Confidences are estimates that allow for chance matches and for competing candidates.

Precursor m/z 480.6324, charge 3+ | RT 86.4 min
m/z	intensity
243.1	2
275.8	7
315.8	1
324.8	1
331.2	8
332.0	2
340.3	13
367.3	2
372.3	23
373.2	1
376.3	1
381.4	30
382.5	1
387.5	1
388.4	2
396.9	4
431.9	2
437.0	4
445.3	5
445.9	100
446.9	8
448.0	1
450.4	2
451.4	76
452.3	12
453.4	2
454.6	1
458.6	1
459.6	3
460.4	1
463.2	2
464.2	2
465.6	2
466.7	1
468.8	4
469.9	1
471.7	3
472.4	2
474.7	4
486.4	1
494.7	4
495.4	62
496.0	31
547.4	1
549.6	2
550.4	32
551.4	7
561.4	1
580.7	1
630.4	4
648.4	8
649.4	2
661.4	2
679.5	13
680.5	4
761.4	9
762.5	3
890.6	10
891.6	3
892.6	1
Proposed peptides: {"(tmtpro)-M(ox)PLLDVK(tmtpro)": "60%", "(tmtpro)-ASGQLIDK(tmtpro)": "15%", "something else": "25%"}
What each peak is, assuming the first:
  445.9 b5^2
  451.4 y1
  550.4 y2
  890.6 b5
  761.4 y4-NH3
  648.4 y3-NH3
  551.4 y2 13C
  762.5 y4-NH3 13C
  388.4 b4^2
  649.4 y3-NH3 13C

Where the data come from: Organism of origin: Homo sapiens. Recorded for this sample: strain: HEK293A; material: cells; extract: streptavidin pulldown of biotinylated proteins; multiplexed conditions: Galphaq(Q209L)-TurboID, Galphaq(wild type)-TurboID, TurboID-CaaX control. The proteins were cleaved with trypsin. Instrument: Orbitrap Fusion; fragmentation: CID. Expect fragment mass errors of up to 0.5 m/z.